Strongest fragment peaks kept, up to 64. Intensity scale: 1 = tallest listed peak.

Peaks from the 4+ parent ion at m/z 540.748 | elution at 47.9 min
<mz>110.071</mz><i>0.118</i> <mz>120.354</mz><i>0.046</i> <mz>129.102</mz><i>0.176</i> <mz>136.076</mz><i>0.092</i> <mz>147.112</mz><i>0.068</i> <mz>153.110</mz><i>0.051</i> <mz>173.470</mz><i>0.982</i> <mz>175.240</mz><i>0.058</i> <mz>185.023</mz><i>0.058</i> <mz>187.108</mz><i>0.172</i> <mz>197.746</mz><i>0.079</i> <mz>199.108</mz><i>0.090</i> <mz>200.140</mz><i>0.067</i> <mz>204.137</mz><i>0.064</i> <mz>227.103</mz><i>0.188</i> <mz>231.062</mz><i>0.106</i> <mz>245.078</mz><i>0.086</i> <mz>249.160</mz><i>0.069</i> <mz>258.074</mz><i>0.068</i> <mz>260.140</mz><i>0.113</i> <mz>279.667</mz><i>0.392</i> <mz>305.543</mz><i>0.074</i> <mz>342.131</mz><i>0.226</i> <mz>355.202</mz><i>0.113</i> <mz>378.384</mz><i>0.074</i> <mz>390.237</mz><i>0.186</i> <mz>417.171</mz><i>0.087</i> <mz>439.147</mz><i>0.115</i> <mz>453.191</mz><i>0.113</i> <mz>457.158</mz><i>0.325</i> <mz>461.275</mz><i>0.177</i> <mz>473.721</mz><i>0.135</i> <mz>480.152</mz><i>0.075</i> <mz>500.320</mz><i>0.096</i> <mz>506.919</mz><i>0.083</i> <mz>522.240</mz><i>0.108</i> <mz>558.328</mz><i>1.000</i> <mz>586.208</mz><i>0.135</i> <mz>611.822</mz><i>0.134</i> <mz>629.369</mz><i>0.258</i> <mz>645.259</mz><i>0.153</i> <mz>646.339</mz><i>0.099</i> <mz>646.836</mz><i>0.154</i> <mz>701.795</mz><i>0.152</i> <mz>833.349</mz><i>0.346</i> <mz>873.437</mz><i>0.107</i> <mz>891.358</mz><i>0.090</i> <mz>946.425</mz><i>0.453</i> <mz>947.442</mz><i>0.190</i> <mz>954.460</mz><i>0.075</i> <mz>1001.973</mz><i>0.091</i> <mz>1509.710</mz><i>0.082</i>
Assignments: 558.328 [y5]; 946.425 [b9]; 279.667 [y5(2+)]; 457.158 [PEDD internal]; 629.369 [y6]; 342.131 [PED internal]; 390.237 [y3]; 461.275 [y4]; 129.102 [y1-H2O]; 187.108 [y2-NH3]; 701.795 [b13(2+)]; 473.721 [b9(2+)]; 110.071 [Imm-H]; 355.202 [PAK(+58.01) internal]; 522.240 [b10(2+)]; 873.437 [y8]; 147.112 [y1]; 204.137 [y2]
ID: LPEHPEGGEPEDDEAPAK(+58.01)GK (leaning, 75%)
Precursor neutral mass: 2158.963 Da

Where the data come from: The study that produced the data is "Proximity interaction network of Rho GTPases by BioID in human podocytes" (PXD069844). Sample: Homo sapiens. Conditions of this sample: material: immortalized podocytes, streptavidin pulldown; treatment: BioID bait Rac1; genotype: nucleotide-free mutant. Proteins were digested with trypsin. Mass spectrometer used: Orbitrap Fusion.